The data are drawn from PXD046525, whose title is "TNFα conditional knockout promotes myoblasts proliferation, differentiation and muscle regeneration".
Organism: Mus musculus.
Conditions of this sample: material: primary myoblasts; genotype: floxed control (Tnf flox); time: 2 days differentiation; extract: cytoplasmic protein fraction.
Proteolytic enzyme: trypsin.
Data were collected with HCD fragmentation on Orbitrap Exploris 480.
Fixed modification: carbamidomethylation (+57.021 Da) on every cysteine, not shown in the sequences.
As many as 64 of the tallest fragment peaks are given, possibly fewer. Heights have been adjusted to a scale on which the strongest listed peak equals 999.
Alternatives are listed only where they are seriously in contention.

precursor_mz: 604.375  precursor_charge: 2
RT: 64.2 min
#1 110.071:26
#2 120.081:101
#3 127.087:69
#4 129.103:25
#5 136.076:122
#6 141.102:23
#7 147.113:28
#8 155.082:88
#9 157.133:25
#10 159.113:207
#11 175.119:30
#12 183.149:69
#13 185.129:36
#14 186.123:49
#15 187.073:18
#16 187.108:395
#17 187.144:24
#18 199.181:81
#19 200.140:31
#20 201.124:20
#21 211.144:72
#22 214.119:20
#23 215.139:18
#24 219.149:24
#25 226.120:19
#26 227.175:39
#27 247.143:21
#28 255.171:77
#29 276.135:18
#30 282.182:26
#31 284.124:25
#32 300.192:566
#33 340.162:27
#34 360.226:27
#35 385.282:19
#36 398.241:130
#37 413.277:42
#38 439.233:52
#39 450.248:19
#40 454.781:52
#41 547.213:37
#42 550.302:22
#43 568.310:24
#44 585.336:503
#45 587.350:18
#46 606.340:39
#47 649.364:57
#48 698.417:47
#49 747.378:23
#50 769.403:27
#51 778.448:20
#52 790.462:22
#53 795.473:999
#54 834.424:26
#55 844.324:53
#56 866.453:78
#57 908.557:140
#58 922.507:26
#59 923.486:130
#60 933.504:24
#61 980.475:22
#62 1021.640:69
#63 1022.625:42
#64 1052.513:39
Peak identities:
- y1+, 147.113
- y3+, 360.226
- y5+, 585.336
- y6+, 698.417
- y7+, 795.473
- y7++, 398.241
- y8+, 908.557
- y8++, 454.781
- y9+, 1021.640
- b2+, 187.108
- b3+, 300.192
- b4+, 413.277
- y1-H2O+, 129.103
- y5-NH3+, 568.310
- y7-NH3+, 778.448
- b3-H2O+, 282.182
- a2+, 159.113
- a4+, 385.282
- int LP-CO, 183.149
- int NV-CO, 186.123
- int IL-CO, 199.181
- int LP, 211.144
- int NV, 214.119
- int PQ, 226.120
- int IL, 227.175
- int PQN, 340.162
- int PQNV, 439.233
- int PLPQN, 550.302
- int PLPQNV, 649.364
What it could be:
1. SVILPLPQNVK	0.99
Chemical formula: C56H98N14O15; Calculated monoisotopic mass: 1206.7336 Da; Cleavages seen: 7 of 10; Protein match: Translation initiation factor eIF2 assembly protein (Cdc123, Q8CII2); Precursor neutral mass: 1206.735 Da; Order not fixed by the main ion series: S1-V2, P7-Q8, N9-V10